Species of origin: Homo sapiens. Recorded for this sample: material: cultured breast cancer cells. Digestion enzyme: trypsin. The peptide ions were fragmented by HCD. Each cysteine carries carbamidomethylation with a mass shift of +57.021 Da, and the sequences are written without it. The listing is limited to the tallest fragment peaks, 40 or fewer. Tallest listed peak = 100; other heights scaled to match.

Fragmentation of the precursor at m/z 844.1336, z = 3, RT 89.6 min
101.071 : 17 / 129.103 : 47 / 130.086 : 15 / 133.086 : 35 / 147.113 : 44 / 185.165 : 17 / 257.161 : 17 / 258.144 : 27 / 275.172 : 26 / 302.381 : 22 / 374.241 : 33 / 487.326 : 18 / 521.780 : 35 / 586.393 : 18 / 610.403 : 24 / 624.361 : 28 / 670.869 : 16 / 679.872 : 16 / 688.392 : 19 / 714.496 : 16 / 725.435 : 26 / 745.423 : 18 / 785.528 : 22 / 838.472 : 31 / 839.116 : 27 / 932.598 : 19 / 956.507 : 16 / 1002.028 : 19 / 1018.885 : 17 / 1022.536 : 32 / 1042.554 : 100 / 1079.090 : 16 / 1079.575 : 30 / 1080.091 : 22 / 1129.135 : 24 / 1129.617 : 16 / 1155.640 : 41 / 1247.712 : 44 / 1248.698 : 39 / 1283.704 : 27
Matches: {"VRQLLDTTDIQGEEFAKVIVQK": "very strong, 99%"}
Modified residues: none
Theoretical neutral mass: 2529.3803 Da
Precursor error: -0.5 ppm
Matched intensity: 73%
Backbone bonds with an ion: 14 of 21
Protein's organism: Homo sapiens
Residues the ladder does not order: V1-L5, T7-D9
Peak labels:
- 101.071: Q immonium
- 129.103: y1-H2O
- 130.086: y1-NH3
- 147.113: y1
- 257.161: y2-H2O
- 258.144: y2-NH3
- 275.172: y2
- 374.241: y3
- 487.326: y4
- 521.780: b9++
- 586.393: y5
- 610.403: b5
- 624.361: y11++
- 670.869: b12++
- 679.872: y12-NH3++
- 688.392: y12++
- 714.496: y6
- 725.435: b6
- 785.528: y7
- 838.472: parent-NH3+++
- 932.598: y8
- 1022.536: b18++
- 1042.554: b9
- 1079.090: b19++
- 1129.617: y20-NH3++
- 1155.640: b10
- 1247.712: y11
- 1283.704: b11